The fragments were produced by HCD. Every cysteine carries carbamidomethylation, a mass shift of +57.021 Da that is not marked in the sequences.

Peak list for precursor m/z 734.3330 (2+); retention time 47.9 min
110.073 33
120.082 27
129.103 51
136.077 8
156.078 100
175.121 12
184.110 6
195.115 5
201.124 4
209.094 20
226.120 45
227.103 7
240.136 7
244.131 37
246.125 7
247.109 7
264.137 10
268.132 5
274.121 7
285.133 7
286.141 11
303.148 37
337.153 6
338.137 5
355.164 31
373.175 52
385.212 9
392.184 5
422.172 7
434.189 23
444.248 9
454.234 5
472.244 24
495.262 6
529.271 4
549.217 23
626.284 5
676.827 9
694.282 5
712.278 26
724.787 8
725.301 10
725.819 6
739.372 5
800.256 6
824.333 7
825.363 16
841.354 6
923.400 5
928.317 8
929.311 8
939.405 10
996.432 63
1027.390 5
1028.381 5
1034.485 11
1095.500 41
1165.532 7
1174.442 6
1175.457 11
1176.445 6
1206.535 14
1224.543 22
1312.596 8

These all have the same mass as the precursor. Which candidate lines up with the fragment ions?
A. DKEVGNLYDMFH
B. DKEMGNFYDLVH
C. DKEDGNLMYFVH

Option A: DKEVGNLYDMFH.

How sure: 99%
Ions assigned:
156.08	y1
996.43	y8
373.18	b3
226.12	b2-H2O
1095.50	y9
244.13	b2
303.15	y2
110.07	imm. H
355.16	b3-H2O
120.08	imm. F
712.28	y5
472.24	b4
549.22	y4
434.19	y3
1224.54	y10
825.36	y6
1206.54	y10-H2O
1034.49	b9
286.14	internal EVG
939.41	y7
676.83	y11²⁺
444.25	a4
1312.60	b11
136.08	imm. Y
227.10	b2-NH3
1165.53	b10
725.82	p-NH3²⁺
626.28	b6-NH3
739.37	b7-NH3
268.13	internal EVG-H2O
392.18	internal LYD
454.23	b4-H2O
529.27	b5